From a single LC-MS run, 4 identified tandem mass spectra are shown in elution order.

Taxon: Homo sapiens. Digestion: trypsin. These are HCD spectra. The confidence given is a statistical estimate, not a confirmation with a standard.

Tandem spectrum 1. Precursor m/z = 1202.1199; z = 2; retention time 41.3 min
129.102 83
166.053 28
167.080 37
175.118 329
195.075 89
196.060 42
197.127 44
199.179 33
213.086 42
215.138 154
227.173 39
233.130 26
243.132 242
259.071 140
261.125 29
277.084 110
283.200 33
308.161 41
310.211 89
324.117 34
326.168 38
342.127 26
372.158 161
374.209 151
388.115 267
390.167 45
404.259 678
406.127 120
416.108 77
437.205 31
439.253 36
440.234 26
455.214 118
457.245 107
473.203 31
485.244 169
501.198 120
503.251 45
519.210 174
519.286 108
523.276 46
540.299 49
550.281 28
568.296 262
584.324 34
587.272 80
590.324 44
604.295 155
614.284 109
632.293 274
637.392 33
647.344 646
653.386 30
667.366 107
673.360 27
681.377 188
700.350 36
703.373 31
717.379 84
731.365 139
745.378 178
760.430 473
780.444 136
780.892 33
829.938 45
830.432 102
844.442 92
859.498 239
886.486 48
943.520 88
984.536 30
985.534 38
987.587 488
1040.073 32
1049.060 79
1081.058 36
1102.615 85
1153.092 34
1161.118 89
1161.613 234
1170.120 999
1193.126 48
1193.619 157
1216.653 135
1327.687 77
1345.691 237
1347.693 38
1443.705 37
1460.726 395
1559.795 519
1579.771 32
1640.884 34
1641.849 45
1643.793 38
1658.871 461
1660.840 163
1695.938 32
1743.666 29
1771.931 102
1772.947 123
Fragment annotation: y1 at 175.118, y3 at 404.259, y4 at 519.286, y5 at 590.324, y6 at 647.344, y7 at 760.430, y8 at 859.498, y9 at 987.587, y10 at 1102.615, y11 at 1216.653, y12 at 1345.691, y12(2+) at 673.360, y13 at 1460.726, y14 at 1559.795, y15 at 1658.871, y15(2+) at 829.938, y16 at 1771.931, y16(2+) at 886.486, y19(2+) at 1081.058, b2 at 243.132, b4 at 519.210, b5 at 632.293, b6 at 745.378, b7 at 844.442, b8 at 943.520, b14 at 1643.793, y12-H2O at 1327.687, y13-NH3 at 1443.705, y15-NH3 at 1641.849, y19-CH4SO(2+) at 1049.060, b4-CH4SO at 455.214, b4-H2O at 501.198, b5-CH4SO at 568.296, b5-H2O at 614.284, b6-CH4SO at 681.377, b7-CH4SO at 780.444, a2 at 215.138, a5 at 604.295, a6 at 717.379, precursor-CH4SO(2+) at 1170.120, precursor-H2O(2+) at 1193.126, precursor-NH3(2+) at 1193.619, internal LI-CO at 199.179, internal LI at 227.173, internal M[+15.9949]L-CO at 233.130, internal EM[+15.9949]-H2O at 259.071, internal M[+15.9949]L at 261.125, internal EM[+15.9949] at 277.084, internal EM[+15.9949]L-H2O at 372.158, internal M[+15.9949]LI at 374.209, internal EEM[+15.9949]-H2O at 388.115, internal EM[+15.9949]L at 390.167, internal EEM[+15.9949] at 406.127, internal EM[+15.9949]LI at 503.251, y16 M+1 at 1772.947
Proposed peptide: LEEM[+15.9949]LIVVDENDKVIGADTKR
Estimated confidence: strong, 95%
Modified residues: oxidation on M4
Chemical formula: C102H175N27O37S
Matched intensity: 80%

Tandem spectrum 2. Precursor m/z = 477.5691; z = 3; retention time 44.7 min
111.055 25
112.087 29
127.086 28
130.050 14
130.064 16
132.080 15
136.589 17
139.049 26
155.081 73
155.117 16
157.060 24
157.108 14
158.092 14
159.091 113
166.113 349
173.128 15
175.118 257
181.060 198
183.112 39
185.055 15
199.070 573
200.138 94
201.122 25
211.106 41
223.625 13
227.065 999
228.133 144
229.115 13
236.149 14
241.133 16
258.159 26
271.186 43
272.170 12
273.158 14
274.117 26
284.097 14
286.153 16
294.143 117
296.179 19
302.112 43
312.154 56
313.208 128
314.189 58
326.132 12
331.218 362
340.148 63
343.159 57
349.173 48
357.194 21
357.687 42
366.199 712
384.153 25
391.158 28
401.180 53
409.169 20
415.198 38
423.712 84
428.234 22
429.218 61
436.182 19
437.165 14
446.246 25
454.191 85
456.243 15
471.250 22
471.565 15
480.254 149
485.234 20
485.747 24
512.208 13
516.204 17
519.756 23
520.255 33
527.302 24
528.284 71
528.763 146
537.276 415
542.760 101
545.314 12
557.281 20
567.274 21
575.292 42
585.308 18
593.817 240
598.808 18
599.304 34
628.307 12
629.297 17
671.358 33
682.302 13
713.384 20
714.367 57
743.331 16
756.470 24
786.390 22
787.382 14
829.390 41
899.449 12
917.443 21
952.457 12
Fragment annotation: y1 at 175.118, y2 at 331.218, y2(2+) at 166.113, y3 at 446.246, y3(2+) at 223.625, y4 at 545.314, y4(2+) at 273.158, y5(2+) at 366.199, y6(2+) at 423.712, y7(2+) at 480.254, y8(2+) at 537.276, y9(2+) at 593.817, b1 at 130.050, y1-H2O at 157.108, y1-NH3 at 158.092, y2-H2O at 313.208, y2-NH3 at 314.189, y3-H2O at 428.234, y3-NH3 at 429.218, y4-H2O at 527.302, y4-NH3 at 528.284, y5-H2O at 713.384, y5-NH3 at 714.367, y5-H2O(2+) at 357.194, y5-NH3(2+) at 357.687, y6-NH3 at 829.390, y6-NH3(2+) at 415.198, y7-H2O(2+) at 471.250, y8-NH3(2+) at 528.763, y9-NH3(2+) at 585.308, b2-H2O at 227.065, b3-H2O at 340.148, b4-H2O at 454.191, b5-H2O at 567.274, b6-H2O at 682.302, precursor-H2O(3+) at 471.565, internal IN-CO at 200.138, internal DI-CO at 201.122, internal IN at 228.133, internal DI at 229.115, internal WV-CO at 258.159, internal DW-CO at 274.117, internal WV at 286.153, internal DW at 302.112, internal DIN at 343.159, internal DWV at 401.180, internal DINL at 456.243, internal DWVD at 516.204, internal WVDR at 557.281, imm(R-NH3) at 112.087, imm(W) at 159.091
Proposed peptide: [+42.0106]-SDINLDWVDRR
Estimated confidence: very strong, 99%
Modified residues: acetylation on the N-terminus
Chemical formula: C61H95N19O21
Matched intensity: 72%

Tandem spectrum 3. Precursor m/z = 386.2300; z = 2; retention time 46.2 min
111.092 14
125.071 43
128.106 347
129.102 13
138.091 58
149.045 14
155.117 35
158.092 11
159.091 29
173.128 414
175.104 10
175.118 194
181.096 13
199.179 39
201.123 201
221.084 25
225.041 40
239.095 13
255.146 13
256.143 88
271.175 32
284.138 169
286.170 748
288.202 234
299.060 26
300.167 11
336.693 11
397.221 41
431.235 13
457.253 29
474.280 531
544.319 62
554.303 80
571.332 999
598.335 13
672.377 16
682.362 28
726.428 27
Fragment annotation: y1 at 175.118, y2 at 288.202, y3 at 474.280, y4 at 571.332, y4(2+) at 286.170, y5 at 672.377, y5(2+) at 336.693, b2 at 201.123, y1-NH3 at 158.092, y2-NH3 at 271.175, y3-NH3 at 457.253, y4-NH3 at 554.303, a2 at 173.128, internal PW-CO at 256.143, internal PW at 284.138, internal WL at 300.167, internal PWL at 397.221, imm(W) at 159.091
Proposed peptide: VTPWLR
Estimated confidence: strong, 90%
Modified residues: none
Chemical formula: C37H58N10O8
Matched intensity: 82%

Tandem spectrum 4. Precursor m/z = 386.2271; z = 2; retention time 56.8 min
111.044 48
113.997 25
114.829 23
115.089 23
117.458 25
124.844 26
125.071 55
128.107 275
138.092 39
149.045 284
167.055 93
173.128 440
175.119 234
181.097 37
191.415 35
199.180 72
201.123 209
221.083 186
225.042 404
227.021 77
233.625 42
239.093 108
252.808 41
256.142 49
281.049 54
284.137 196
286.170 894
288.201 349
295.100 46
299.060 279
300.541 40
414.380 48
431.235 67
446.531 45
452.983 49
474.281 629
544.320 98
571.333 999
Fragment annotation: y1 at 175.119, y2 at 288.201, y3 at 474.281, y4 at 571.333, y4(2+) at 286.170, b2 at 201.123, a2 at 173.128, internal PW-CO at 256.142, internal PW at 284.137
Proposed peptide: LSPWIR
Estimated confidence: strong, 85%
Modified residues: none
Chemical formula: C37H58N10O8
Matched intensity: 60%